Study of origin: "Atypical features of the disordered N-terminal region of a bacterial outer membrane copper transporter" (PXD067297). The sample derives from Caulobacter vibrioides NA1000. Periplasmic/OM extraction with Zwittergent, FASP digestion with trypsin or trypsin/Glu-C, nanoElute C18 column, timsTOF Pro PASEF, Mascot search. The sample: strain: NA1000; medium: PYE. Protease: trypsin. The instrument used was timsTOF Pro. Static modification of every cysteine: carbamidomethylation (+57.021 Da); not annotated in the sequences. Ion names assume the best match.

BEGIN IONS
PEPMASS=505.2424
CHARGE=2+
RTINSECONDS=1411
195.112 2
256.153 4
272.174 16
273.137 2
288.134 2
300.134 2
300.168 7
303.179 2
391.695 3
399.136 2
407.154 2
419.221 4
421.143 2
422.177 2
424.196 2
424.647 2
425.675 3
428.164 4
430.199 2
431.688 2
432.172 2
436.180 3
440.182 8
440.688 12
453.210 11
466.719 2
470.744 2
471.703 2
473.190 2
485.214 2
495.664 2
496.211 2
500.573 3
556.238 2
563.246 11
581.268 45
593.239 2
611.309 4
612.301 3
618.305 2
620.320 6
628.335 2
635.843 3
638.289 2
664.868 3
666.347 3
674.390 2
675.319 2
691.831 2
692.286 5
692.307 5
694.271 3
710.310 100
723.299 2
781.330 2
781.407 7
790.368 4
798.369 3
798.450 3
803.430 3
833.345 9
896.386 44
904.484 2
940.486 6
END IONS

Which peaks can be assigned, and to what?
453.21 -> y3; 581.27 -> y4; 710.31 -> y5; 896.39 -> y6; 300.17 -> b2; 436.18 -> y3-NH3; 692.31 -> y5-H2O; 440.18 -> y6-NH3++; 272.17 -> a2; 407.15 -> int. QYD

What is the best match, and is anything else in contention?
{"LWEQYDR": "highly likely, 95%"}

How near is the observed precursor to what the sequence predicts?
The deviation from the calculated m/z of 505.2405 is +3.7 ppm.

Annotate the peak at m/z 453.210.
What appears at m/z 453.210 is y3, namely the last 3 residues (YDR), charge 1+.